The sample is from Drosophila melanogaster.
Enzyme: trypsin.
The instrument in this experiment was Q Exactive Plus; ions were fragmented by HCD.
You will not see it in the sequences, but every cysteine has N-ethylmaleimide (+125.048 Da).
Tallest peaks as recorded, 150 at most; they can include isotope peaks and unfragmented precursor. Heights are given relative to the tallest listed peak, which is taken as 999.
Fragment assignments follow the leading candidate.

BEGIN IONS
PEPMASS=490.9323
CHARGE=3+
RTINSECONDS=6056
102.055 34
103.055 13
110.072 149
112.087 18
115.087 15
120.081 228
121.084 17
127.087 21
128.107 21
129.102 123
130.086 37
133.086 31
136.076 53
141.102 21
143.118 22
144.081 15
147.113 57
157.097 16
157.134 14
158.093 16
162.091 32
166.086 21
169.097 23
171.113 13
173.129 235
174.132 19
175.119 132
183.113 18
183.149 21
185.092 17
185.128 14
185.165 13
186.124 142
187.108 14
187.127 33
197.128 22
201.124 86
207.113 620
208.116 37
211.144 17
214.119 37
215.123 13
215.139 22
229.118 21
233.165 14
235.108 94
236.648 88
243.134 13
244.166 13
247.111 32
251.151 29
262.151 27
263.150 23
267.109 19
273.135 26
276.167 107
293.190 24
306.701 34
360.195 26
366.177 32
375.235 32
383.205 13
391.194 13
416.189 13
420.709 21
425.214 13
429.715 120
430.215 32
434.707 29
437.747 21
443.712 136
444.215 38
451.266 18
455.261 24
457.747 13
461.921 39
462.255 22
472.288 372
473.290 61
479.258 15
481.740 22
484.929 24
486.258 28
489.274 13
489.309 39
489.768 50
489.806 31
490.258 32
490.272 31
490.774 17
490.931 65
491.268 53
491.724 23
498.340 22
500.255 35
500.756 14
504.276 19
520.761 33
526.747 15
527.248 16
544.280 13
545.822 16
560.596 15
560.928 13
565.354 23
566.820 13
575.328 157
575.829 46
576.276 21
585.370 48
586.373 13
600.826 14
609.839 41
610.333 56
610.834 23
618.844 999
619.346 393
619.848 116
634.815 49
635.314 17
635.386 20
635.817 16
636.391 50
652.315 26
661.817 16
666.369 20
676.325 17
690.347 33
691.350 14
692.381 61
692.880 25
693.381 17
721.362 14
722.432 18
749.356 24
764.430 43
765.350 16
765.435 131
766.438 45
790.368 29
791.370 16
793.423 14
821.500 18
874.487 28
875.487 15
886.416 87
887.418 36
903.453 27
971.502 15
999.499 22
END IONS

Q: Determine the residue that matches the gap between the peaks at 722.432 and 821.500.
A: For a gap of 99.068, the match is valine (V), with residue mass 99.068.

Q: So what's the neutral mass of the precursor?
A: A neutral mass of 1469.775 Da follows from (m/z − 1.00728) × 3.

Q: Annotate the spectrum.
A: 175.119 y1 +R; 262.151 y2 +S; 375.235 y3 +L; 472.288 y4 +P; 236.648 y4²⁺; 585.370 y5 +L; 293.190 y5²⁺; 722.432 y6 +H; 821.500 y7 +V; 489.309 y8²⁺ +R; 575.328 y10²⁺ +GD; 618.844 y11²⁺ +S; 692.381 y12²⁺ +F; 461.921 y12³⁺; 235.108 b2 +SF; 749.356 b7; 886.416 b8 +H; 443.712 b8²⁺; 999.499 b9 +L; 500.255 b9²⁺; 158.093 y1-NH3; 455.261 y4-NH3; 566.820 y10-NH3²⁺; 609.839 y11-H2O²⁺; 610.333 y11-NH3²⁺; 366.177 b7-H2O²⁺; 434.707 b8-H2O²⁺; 207.113 a2; 721.362 a7; 971.502 a9; 484.929 prec-H2O³⁺; 490.931 prec³⁺; 173.129 internal LS-CO; 183.113 internal LS-H2O; 183.149 internal LP-CO; 201.124 internal LS; 211.144 internal LP; 251.151 internal HL; 416.189 internal SGDR; 110.072 imm(H); 112.087 imm(R-NH3); 120.081 imm(F); 121.084 imm(F) 13C; 174.132 internal LS-CO 13C; 208.116 a2 13C; 444.215 b8²⁺ 13C; 462.255 y12³⁺ 13C; 473.290 y4 13C; 489.806 y8²⁺ 13C; 491.268 prec³⁺ 13C; 500.756 b9²⁺ 13C; 575.829 y10²⁺ 13C; 586.373 y5 13C; 610.834 y11-NH3²⁺ 13C; 619.346 y11²⁺ 13C; 619.848 y11²⁺ 13C2; 692.880 y12²⁺ 13C; 693.381 y12²⁺ 13C2; 887.418 b8 13C

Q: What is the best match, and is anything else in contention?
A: SFSGDRVHLPLSR
Estimated confidence: 0.99